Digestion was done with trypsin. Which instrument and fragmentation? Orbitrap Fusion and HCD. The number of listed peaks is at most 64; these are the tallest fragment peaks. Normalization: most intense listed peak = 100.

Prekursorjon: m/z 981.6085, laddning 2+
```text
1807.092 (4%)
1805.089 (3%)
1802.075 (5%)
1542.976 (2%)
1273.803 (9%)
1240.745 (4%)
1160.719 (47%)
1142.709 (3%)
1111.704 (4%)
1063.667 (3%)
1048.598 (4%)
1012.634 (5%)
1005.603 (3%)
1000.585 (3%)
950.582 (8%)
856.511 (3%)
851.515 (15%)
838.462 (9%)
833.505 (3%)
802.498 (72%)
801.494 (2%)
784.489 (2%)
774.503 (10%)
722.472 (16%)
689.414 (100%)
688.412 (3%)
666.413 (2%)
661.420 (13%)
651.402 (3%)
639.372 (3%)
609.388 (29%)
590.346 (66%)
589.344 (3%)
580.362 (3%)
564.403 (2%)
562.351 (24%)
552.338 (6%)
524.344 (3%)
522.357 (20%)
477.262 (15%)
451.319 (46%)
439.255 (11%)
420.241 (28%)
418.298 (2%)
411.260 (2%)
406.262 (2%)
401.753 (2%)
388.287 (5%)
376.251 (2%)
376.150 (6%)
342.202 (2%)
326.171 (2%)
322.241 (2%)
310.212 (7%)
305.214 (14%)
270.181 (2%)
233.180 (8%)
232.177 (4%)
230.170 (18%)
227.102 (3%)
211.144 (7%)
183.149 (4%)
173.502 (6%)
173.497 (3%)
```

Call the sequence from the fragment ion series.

From precursor m/z 981.6085 and charge 2+, the neutral mass comes to 1961.202 Da.

The y ions, taken from the C-terminus, build up from water plus a proton (19.018):
y1 451.319: +432.301 = K(+304.21)
y2 522.357: +71.038 = A
y3 609.388: +87.031 = S
y4 722.472: +113.084 = L/I
y5 851.515: +129.043 = E
y6 950.582: +99.067 = V
y7 1063.667: +113.085 = L/I
y8 1160.719: +97.052 = P
y9 1273.803: +113.084 = L/I
y(n) 1542.976: +269.173 = a mass that would fit L/I + R
End of the y ladder to MH+: 419.23 = D with the terminal +304.21

Starting from a proton (1.007), the b series reads from the N-terminus:
b1 420.241: +419.234 = D with the terminal +304.21
b2 477.262: +57.021 = G
b3 590.346: +113.084 = L/I
b4 689.414: +99.068 = V
b5 802.498: +113.084 = L/I
b7 1012.634: +210.136 = a mass that would fit L/I + P
b8 1111.704: +99.070 = V
b9 1240.745: +129.041 = E

The peptide comes out as [+304.2071]-DGLVIPLVELSAK[+304.2071], calculated mass 1961.206 Da. The ladders do not distinguish L from I.

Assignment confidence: confident, 99%
Annotated peaks:
m/z 183.149: int IP-CO
m/z 211.144: int IP
m/z 270.181: int GLV
m/z 305.214: intact tag
m/z 310.212: int VIP
m/z 342.202: int LVE
m/z 420.241: b1
m/z 439.255: int PLVE
m/z 451.319: y1
m/z 477.262: b2
m/z 522.357: y2
m/z 552.338: int PLVEL
m/z 562.351: a3
m/z 590.346: b3
m/z 609.388: y3
m/z 639.372: int PLVELS
m/z 661.420: a4
m/z 689.414: b4
m/z 722.472: y4
m/z 774.503: a5
m/z 784.489: b5-H2O
m/z 802.498: b5
m/z 833.505: y5-H2O
m/z 851.515: y5
m/z 950.582: y6
m/z 1012.634: b7
m/z 1063.667: y7
m/z 1111.704: b8
m/z 1142.709: y8-H2O
m/z 1160.719: y8
m/z 1240.745: b9
m/z 1273.803: y9
m/z 1542.976: y12